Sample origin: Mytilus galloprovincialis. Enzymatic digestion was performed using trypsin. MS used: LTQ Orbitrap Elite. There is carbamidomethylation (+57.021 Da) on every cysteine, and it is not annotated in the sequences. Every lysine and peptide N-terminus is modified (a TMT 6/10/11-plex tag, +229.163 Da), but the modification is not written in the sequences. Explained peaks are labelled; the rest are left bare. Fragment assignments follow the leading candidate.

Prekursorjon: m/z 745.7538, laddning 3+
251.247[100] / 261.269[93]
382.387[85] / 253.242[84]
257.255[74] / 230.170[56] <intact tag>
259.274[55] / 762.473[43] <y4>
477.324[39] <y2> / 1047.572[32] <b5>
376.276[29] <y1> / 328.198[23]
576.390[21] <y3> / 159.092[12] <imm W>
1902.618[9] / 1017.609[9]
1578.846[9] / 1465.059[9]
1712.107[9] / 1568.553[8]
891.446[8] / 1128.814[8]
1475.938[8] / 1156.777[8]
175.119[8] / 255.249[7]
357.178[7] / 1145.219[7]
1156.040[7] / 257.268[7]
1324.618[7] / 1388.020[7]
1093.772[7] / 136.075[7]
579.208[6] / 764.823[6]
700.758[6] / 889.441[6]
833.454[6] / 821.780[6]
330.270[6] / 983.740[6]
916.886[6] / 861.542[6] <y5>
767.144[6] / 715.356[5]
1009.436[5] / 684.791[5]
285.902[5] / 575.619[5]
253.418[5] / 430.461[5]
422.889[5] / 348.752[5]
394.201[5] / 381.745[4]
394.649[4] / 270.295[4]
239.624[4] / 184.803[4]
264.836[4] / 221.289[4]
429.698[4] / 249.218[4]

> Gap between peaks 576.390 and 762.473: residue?
gap=186.083; residue=tryptophan (W); residue mass=186.079

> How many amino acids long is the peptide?
13 residues.

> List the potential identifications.
1) KESEDPETVWVTK 99%

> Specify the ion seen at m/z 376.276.
The ion y1 gives the peak at m/z 376.276; it corresponds to the last residue (K), charge 1+.

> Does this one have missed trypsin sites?
The sequence shows 1: after K1.

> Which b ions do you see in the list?
b5.

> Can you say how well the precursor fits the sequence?
We calculate m/z 745.7540, so the error is -0.3 ppm.